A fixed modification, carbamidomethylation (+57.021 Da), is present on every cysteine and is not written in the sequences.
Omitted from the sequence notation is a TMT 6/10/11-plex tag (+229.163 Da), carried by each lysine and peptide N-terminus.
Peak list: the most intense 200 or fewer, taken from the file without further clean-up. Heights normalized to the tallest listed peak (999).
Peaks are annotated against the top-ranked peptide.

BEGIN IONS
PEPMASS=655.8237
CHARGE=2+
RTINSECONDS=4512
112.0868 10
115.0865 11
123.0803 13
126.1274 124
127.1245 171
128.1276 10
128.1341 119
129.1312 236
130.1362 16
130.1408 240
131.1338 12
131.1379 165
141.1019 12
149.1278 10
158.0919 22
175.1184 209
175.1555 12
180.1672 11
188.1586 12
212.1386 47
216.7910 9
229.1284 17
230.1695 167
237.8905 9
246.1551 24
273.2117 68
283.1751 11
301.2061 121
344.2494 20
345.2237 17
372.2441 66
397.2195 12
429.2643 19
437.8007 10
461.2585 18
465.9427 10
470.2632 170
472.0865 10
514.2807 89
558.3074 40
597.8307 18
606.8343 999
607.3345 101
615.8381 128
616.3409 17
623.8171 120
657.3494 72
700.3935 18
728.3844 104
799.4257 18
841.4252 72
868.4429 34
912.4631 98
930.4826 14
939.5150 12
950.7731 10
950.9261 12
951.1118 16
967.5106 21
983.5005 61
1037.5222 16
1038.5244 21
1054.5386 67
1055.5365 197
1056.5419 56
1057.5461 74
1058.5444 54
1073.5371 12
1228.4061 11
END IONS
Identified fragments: y1 (175.1184) | y2 (246.1551) | y3 (345.2237) | b1 (301.2061) | b2 (372.2441) | b3 (429.2643) | b8 (728.3844) | b9 (799.4257) | y1-NH3 (158.0919) | y2-NH3 (229.1284) | y11-H3PO4 (841.4252) | y12-H3PO4 (912.4631) | b10-H3PO4 (868.4429) | b11-H3PO4 (967.5106) | a1 (273.2117) | a2 (344.2494) | a8 (700.3935) | precursor-H3PO4 2+ (606.8343) | imm. R-NH3 (112.0868) | cleaved tag (230.1695) | reporter (126.1274) | reporter (127.1245) | reporter (128.1276) | reporter (128.1341) | reporter (129.1312) | reporter (130.1362) | reporter (130.1408) | reporter (131.1338) | reporter (131.1379) | precursor-H3PO4 2+ iso1 (607.3345)
Best hit: AAGGGGGAAS[+79.9663]VAR
Confidence in the match: very strong
Chemical formula: C47[13C]4H89N17[15N]O20P
Calculated monoisotopic mass: 1309.6343 Da
Precursor mass error: -1.1 ppm
Bond coverage: 8 of 12
Organism: Chlamydomonas reinhardtii

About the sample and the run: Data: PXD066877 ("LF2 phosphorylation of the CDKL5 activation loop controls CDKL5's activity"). The sample comes from Chlamydomonas reinhardtii. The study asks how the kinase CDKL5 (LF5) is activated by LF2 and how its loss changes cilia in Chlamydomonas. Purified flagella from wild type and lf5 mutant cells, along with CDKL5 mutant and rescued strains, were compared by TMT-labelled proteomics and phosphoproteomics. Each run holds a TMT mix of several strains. The sample: method: TMT 6-plex, Q Exactive Plus. Protease for the digest: trypsin. The spectra were recorded with HCD fragmentation.